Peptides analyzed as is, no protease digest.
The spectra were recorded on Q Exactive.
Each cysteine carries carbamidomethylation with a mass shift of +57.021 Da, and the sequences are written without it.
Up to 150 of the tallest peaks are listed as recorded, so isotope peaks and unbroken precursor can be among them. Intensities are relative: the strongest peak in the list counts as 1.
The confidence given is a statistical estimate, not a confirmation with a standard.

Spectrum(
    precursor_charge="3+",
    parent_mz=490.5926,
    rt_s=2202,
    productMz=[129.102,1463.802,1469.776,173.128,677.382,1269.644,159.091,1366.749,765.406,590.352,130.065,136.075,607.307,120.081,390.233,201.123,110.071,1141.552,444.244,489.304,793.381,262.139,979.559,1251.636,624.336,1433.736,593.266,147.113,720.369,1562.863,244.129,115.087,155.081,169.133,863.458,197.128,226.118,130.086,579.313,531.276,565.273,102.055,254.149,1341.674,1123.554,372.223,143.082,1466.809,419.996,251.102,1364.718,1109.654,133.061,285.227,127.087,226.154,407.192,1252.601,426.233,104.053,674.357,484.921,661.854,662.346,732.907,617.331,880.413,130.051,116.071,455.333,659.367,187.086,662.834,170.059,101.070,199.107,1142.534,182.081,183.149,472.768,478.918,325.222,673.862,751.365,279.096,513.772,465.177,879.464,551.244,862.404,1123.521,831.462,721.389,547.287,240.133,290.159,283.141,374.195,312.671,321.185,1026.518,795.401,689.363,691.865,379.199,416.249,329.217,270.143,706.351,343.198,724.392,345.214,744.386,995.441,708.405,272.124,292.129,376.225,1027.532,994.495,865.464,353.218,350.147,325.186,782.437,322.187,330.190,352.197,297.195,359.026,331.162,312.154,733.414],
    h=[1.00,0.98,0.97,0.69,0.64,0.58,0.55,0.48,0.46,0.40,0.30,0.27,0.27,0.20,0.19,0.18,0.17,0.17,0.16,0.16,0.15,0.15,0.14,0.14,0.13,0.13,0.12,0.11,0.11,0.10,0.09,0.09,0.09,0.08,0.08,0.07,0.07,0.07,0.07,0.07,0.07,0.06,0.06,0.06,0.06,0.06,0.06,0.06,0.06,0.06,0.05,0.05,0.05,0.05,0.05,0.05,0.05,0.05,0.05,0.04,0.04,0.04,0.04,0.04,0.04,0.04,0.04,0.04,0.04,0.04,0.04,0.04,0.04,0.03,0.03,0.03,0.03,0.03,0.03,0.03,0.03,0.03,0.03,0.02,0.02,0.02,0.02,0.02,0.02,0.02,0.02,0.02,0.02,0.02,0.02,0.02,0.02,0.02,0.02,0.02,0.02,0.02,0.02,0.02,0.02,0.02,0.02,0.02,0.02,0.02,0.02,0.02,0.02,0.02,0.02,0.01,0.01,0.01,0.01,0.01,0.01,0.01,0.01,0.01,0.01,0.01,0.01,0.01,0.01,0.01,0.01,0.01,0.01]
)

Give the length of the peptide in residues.
Number of residues: 12.

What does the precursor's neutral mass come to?
1468.756 Da [(m/z − 1.00728) × 3].

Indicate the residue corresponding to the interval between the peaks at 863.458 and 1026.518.
The gap is 163.060, which matches tyrosine (Y), residue mass 163.063.

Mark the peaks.
129.102 -> y1-H2O, 173.128 -> a2, 677.382 -> y6, 1269.644 -> y10, 159.091 -> imm W, 590.352 -> y5, 136.075 -> imm Y, 607.307 -> b5, 390.233 -> y3, 201.123 -> b2, 1141.552 -> y9, 444.244 -> b4, 793.381 -> b6, 262.139 -> y2, 1251.636 -> y10-H2O, 147.113 -> y1, 244.129 -> y2-H2O, 863.458 -> y7, 130.086 -> y1-NH3, 579.313 -> a5, 372.223 -> y3-H2O, 251.102 -> internal-DY-CO, 1364.718 -> y11-H2O, 407.192 -> internal-KDY, 426.233 -> b4-H2O, 484.921 -> parent-NH3^3, 880.413 -> b7, 659.367 -> y6-H2O, 279.096 -> internal-DY, 465.177 -> internal-DYW, 862.404 -> b7-H2O, 1026.518 -> y8, 691.865 -> y11^2, 416.249 -> a4, 329.217 -> b3, 343.198 -> internal-VKD, 350.147 -> internal-YW, 330.190 -> y6-H2O^2

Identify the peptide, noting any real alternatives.
SLKDYWSTVKDK
How sure: almost certain

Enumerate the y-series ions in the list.
y1, y2, y3, y5, y6, y7, y8, y9, y10 and y11.

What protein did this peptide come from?
Apolipoprotein C-III (APOC3, P02656), residues 69 to 80.

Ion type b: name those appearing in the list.
b2, b3, b4, b5, b6 and b7.